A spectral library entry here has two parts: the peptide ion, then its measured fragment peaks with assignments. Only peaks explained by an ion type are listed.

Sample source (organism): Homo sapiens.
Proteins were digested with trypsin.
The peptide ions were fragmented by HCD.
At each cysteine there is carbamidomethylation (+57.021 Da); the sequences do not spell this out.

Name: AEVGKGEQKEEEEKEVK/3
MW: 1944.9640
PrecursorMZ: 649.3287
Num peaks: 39
129.1022 698 y1-H2O
130.0862 209 y1-NH3
147.1128 277 y1
173.0920 801 a2
186.1237 277 int. GK
201.0869 999 b2
240.1343 141 int. KE-H2O
246.1810 357 y2
258.1437 49 int. KE
285.1923 75 int. VGK
300.1552 56 b3
357.2130 116 y3-H2O
369.1758 52 int. KEE-H2O
372.1861 53 int. GKGE
375.2238 124 y3
387.1863 90 int. KEE
503.3184 85 y4
516.2271 51 int. KEEE
582.6348 185 y15+++
629.8096 47 y10-NH3++
632.3600 94 y5
643.6574 80 precursor-NH3+++
671.3380 68 b7
731.3566 168 y12++
761.3998 114 y6
795.4035 100 y13++
799.3880 44 b8
814.9118 72 y14-H2O++
823.9141 483 y14++
842.3859 52 b15-NH3++
850.8959 55 b15++
864.9328 61 y15-NH3++
873.4478 272 y15++
890.4458 172 y7
891.4371 51 b16-H2O++
929.4566 44 y16-NH3++
1001.4813 75 y8-H2O
1019.4864 222 y8
1147.5780 91 y9
Estimated confidence: 0.99

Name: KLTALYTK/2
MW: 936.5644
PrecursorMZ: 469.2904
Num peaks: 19
101.1076 48 a1
129.1021 999 y1-H2O
130.0861 191 y1-NH3
136.0755 482 immonium Y
147.1126 284 y1
224.1749 38 b2-H2O
225.1591 44 b2-NH3
230.1496 46 y2-H2O
242.1857 58 b2
248.1602 205 y2
268.1640 40 int. LTA-H2O
286.1763 93 int. LTA
411.2236 98 y3
449.2368 35 int. TALY
460.7791 91 precursor-NH3++
524.3049 45 y4
595.3439 60 y5
696.3931 264 y6
809.4771 131 y7
Estimated confidence: 0.99

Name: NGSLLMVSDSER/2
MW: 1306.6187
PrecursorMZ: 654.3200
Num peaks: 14
172.0715 198 b2
175.1195 183 y1
241.0931 492 b3-H2O
259.1031 188 b3
354.1771 284 b4-H2O
372.1867 49 b4
391.1919 261 y3
468.2447 105 b5-NH3
485.2694 88 b5
593.2519 403 y5
692.3182 478 y6
823.3587 999 y7
936.4426 650 y8
1049.5333 264 y9
Estimated confidence: 0.99